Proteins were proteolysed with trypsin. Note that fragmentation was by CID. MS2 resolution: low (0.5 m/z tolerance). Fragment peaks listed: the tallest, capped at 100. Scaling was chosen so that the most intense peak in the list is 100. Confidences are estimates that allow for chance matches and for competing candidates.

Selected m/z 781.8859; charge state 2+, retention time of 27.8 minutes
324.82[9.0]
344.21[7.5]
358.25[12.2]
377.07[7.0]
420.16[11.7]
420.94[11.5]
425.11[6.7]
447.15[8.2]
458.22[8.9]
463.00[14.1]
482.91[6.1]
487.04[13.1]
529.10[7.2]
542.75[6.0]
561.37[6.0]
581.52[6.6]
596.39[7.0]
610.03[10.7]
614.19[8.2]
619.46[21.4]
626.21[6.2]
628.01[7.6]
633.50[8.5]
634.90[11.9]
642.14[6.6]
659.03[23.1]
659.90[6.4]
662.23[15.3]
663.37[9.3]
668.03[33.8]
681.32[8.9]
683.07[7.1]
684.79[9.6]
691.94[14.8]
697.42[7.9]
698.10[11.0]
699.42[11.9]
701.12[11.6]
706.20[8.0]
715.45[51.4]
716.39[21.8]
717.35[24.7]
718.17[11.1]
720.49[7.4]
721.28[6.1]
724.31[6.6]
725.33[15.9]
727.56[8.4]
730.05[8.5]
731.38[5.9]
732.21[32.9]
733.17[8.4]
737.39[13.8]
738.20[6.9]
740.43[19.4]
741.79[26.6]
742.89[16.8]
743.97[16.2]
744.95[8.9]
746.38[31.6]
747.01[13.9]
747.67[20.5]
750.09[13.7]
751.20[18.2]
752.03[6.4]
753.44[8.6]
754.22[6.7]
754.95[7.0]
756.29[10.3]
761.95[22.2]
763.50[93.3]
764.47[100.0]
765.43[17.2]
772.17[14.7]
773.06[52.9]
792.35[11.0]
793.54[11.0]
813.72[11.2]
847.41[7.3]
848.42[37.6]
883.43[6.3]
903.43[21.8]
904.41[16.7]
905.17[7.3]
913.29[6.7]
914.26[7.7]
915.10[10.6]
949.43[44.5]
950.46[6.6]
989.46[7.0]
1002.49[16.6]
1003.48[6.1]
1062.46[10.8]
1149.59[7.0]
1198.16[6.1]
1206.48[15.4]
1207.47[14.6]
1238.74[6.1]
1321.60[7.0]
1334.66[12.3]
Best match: VEQGSLTGETNSVNK 0.99
Chemical formula: C63H107N19O27 | Intensity explained: 29% | Measured neutral mass: 1561.757 Da | Order not shown by the fragments: G8-E9, S12-K15
Annotation:
- parent-18(2+), 773.06
- b7, 715.45
- y9, 949.43
- y8, 848.42
- y13(2+), 668.03
- y14(2+), 732.21
- b7 isotope, 716.39
- b10, 1002.49
- y12, 1206.48
- y6, 662.23
- y12 isotope, 1207.47
- y13, 1334.66
- y10, 1062.46
- y4, 447.15
- b6, 614.19
- b7-18, 697.42
- b6-18, 596.39
- y11, 1149.59
- y9 isotope, 950.46
- b9-18, 883.43
- b10 isotope, 1003.48
- y5, 561.37